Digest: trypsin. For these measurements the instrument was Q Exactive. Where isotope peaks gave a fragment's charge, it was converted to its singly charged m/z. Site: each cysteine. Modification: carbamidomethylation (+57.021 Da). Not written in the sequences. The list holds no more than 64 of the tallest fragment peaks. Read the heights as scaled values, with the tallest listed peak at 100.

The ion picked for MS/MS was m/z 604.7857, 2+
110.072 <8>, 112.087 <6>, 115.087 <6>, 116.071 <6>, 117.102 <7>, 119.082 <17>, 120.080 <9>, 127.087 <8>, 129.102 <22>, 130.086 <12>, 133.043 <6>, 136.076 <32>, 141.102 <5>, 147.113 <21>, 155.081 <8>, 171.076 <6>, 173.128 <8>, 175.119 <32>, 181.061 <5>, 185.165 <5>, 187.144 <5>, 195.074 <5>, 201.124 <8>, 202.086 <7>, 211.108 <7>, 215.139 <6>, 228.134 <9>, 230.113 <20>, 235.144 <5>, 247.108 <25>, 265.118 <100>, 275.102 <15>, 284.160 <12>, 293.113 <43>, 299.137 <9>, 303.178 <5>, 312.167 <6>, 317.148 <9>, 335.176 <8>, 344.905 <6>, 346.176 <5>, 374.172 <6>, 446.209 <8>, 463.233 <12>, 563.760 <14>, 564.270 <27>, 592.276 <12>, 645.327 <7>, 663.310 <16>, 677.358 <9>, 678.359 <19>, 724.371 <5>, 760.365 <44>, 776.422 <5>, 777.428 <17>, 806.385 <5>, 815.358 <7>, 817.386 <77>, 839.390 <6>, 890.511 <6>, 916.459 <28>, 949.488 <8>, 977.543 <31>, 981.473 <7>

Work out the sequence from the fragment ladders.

The neutral mass of the precursor (m/z 604.7857, 2+) is 1207.557 Da.

The y-ion series, read from the C-terminus, with a start of 19.018 (water plus a proton):
y1 147.113: +128.095 = K
y3 335.176: +188.063 = tentatively G + M, or S + T, order unknown
y4 463.233: +128.057 = Q
y5 592.276: +129.043 = E
y6 663.310: +71.034 = A
y7 760.365: +97.055 = P
y8 817.386: +57.021 = G
y9 916.459: +99.073 = V
MH+ minus the last y ion: 292.11 = tentatively E + Y, order unknown

The steps fix [292.11 Da]VGPAEQ[188.063 Da]K, where a mass stands for residues that they leave open.

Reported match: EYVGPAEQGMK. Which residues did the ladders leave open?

Gap 292.11 -> EY (292.106)
Gap 188.063 -> GM (188.062)
Total: 1207.554 Da calculated, 1207.557 Da from the precursor.

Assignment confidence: secure
Peak assignments:
- internal GP-CO, 127.087
- y1-H2O, 129.102
- y1-NH3, 130.086
- immonium Y, 136.076
- y1, 147.113
- internal GP, 155.081
- a2, 265.118
- b2-H2O, 275.102
- b2, 293.113
- y3, 335.176
- b3-H2O, 374.172
- y4-NH3, 446.209
- y4, 463.233
- y5, 592.276
- y6, 663.310
- y7, 760.365
- y8, 817.386
- y9, 916.459